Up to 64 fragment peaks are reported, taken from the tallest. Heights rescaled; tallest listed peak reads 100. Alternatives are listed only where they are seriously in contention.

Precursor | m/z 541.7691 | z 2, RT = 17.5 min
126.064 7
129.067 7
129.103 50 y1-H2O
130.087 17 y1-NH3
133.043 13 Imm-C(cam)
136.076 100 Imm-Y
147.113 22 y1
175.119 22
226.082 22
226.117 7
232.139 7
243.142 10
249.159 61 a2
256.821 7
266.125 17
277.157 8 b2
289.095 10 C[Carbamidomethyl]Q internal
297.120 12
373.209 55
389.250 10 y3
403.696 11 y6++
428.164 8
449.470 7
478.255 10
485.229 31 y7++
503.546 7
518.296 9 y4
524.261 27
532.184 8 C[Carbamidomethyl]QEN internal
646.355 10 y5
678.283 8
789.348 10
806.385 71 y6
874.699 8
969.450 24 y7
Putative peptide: LYC[Carbamidomethyl]QENKK (confident, 99%)
PTMs: carbamidomethylation on C3 | Calculated mass: 1081.5226 Da | Precursor mass error: +0.9 ppm | Explained intensity: 64% | Bonds covered: 6 of 7 | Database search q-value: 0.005 | Protein's organism: Bombyx mori | Precursor neutral mass: 1081.524 Da | Order not shown by the fragments: N6-K7

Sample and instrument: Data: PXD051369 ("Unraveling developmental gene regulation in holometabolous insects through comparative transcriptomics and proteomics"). The sample comes from Bombyx mori. Experimental condition: material: whole animal; time: egg, freshly laid (white); stage: egg. The proteins underwent trypsin digestion. For these measurements the instrument was Orbitrap Exploris 480 and fragmentation was done by HCD.